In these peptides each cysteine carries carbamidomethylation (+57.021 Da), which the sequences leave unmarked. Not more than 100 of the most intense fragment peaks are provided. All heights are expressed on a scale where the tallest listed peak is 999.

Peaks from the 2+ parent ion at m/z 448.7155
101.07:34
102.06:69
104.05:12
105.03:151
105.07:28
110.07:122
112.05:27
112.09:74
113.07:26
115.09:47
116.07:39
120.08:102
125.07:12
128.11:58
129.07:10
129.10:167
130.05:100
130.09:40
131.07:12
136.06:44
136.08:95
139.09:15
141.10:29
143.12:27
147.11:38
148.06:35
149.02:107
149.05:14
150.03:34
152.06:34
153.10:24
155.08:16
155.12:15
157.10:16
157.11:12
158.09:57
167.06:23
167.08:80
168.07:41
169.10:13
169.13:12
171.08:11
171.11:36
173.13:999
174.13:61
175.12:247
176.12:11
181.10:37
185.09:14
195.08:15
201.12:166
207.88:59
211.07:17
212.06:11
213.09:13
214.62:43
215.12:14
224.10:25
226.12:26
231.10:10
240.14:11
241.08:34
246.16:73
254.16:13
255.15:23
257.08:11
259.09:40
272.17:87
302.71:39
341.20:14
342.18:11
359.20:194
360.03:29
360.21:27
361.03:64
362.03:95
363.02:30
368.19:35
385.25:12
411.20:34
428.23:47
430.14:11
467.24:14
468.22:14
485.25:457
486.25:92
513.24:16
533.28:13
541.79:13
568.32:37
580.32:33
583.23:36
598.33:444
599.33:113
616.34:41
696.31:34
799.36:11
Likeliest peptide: EAIS(ph)GLAR - 0.98
Modified residues: phosphorylation on S4
Monoisotopic mass: 895.4164 Da
Precursor mass error: -0.0 ppm
Order not shown by the fragments: E1-A2, S4-G5
Ion assignments: 173.13: a2+, 485.25: y5-H3PO4+, 598.33: y6-H3PO4+, 175.12: y1+, 359.20: y3+, 201.12: b2+, 599.33: y6-H3PO4+ M+1, 486.25: y5-H3PO4+ M+1, 246.16: y2+, 102.06: a1+, 158.09: y1-NH3+, 583.23: y5+, 696.31: y6+, 360.03: y3+ M+1

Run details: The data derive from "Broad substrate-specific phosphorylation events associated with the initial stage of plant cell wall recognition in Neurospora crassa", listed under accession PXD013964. The sample was obtained from Neurospora crassa. Sample details: strain: FGSC 2489; genotype: wild type; medium: Vogel's salts, pre-grown on 2% sucrose; treatment: D-glucose; dose: 2 mM; time: 2 minute; extract: IMAC phosphopeptide enrichment. Data acquired on Q Exactive. Fragments were measured at unit resolution, so match them within 0.5 m/z.